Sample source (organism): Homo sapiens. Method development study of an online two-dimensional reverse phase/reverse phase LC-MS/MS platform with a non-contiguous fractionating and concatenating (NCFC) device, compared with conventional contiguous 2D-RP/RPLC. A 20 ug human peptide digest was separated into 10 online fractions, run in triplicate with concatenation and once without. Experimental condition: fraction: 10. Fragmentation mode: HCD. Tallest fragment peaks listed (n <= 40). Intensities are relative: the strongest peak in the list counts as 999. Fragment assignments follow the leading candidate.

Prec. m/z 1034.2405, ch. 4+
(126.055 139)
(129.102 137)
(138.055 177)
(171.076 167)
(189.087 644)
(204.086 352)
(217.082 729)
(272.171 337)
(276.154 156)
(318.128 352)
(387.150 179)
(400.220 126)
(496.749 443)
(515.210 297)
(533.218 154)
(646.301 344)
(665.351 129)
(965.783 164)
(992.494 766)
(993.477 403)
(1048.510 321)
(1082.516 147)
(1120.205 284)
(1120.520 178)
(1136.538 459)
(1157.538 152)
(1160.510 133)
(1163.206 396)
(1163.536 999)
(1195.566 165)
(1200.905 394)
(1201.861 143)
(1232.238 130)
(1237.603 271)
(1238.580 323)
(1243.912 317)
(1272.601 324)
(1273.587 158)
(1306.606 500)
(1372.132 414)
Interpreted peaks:
y34^3 iso1: 1163.536
y8: 992.494
b2: 217.082
a2: 189.087
y10: 1136.538
y8^2: 496.749
y27^2: 1372.132
y34^3: 1163.206
y35^3: 1200.905
b3: 318.128
b6: 646.301
y37^3: 1272.601
b21-H2O^2: 1048.510
b5-H2O: 515.210
y33^3: 1120.205
y11: 1237.603
b4-H2O: 387.150
b24-NH3^2: 1195.566
y2: 276.154
b5: 533.218
y1-H2O: 129.102
y5: 665.351
PSSK internal: 400.220
Putative peptide: SETSQIEDTPSSKPTLLANGGHGVEGSDTTGSPTEFLEEK with an M+1 precursor 0.70; or SETSQIEDTPSSKPTLLAN(deam)GGHGVEGSDTTGSPTEFLEEK 0.20